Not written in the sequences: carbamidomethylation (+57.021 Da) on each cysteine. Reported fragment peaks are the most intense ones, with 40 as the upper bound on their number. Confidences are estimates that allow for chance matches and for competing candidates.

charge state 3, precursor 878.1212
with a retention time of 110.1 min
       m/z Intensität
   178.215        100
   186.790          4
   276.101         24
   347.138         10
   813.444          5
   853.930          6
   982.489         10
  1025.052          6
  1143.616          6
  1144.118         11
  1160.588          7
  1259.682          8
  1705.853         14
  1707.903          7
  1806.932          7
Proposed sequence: GM(ox)AAPIIGVTPMFAVCFFGFGLGKK
Estimated probability: 90%
Modified residues: oxidation on M2
Chemical formula: C124H190N28O29S3
Calculated monoisotopic mass: 2631.3416 Da
Precursor error: +0.1 ppm
Matched intensity: 35%
Bonds covered: 5 of 24
What each peak is: b3+ 276.101 | y15+ 1705.853 | y21++ 13C 1144.118 | b4+ 347.138 | y10+ 1160.588 | y16+ 1806.932 | y21++ 1143.616

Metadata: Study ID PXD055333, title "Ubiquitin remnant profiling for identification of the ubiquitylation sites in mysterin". The specimen is from Homo sapiens. Sample details: strain: HEK293T; material: cells; genotype: mysterin RING finger mutant (H4014N) overexpression; extract: K-ε-GG ubiquitin remnant peptide enrichment. Proteolysis was carried out with trypsin. Acquisition: HCD on Orbitrap Fusion Lumos.